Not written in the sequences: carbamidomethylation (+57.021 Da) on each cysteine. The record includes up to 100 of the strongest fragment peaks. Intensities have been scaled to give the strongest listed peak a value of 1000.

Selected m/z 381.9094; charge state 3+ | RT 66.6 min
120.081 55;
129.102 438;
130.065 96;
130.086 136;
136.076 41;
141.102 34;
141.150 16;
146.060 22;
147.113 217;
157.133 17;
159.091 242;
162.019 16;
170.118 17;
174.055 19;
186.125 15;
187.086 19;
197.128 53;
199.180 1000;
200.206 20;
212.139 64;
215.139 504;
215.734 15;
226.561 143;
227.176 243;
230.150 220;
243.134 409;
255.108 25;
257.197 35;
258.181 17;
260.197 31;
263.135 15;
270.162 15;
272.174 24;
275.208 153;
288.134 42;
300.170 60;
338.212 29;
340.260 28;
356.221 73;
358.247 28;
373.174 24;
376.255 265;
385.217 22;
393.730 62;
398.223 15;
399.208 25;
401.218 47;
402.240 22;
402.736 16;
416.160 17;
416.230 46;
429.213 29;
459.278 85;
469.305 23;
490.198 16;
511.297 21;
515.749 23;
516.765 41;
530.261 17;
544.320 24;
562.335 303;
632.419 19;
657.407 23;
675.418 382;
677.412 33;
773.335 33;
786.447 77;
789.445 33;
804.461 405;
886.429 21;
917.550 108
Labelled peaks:
y1-18: 129.102
y1-17: 130.086
y1: 147.113
immonium W: 159.091
a2: 199.180
internal TK-18: 212.139
internal LE-28: 215.139
b2: 227.176
internal TK: 230.150
internal LE: 243.134
y2-18: 257.197
y2-17: 258.181
internal IW-28: 272.174
y2: 275.208
internal WT: 288.134
internal IW: 300.170
y5^2: 338.212
b3: 340.260
internal ILE: 356.221
y3-18: 358.247
y3: 376.255
y6-18^2: 393.730
internal IWT: 401.218
y6^2: 402.736
internal WTK: 416.230
internal EIW: 429.213
y7^2: 459.278
b4: 469.305
internal EIWT: 530.261
y4-18: 544.320
y4: 562.335
y5-18: 657.407
y5: 675.418
y6-18: 786.447
y6: 804.461
y7: 917.550
Proposed peptides:
1. LILEIWTKK [0.99]
PTMs: none; Chemical formula: C56H94N12O13; Theoretical neutral mass: 1142.7063 Da; Matched intensity: 85%; Bonds covered: 7 of 8; Order taken from the database: none

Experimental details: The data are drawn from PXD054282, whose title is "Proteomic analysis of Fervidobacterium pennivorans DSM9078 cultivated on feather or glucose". Biological source: Fervidobacterium pennivorans DSM 9078. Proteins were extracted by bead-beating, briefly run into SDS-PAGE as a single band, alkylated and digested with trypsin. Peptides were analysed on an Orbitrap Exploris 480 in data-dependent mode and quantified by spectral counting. Sample details: strain: DSM 9078; genome: CP003260. The peptides come from proteins digested with trypsin. Instrument for these spectra: Orbitrap Exploris 480.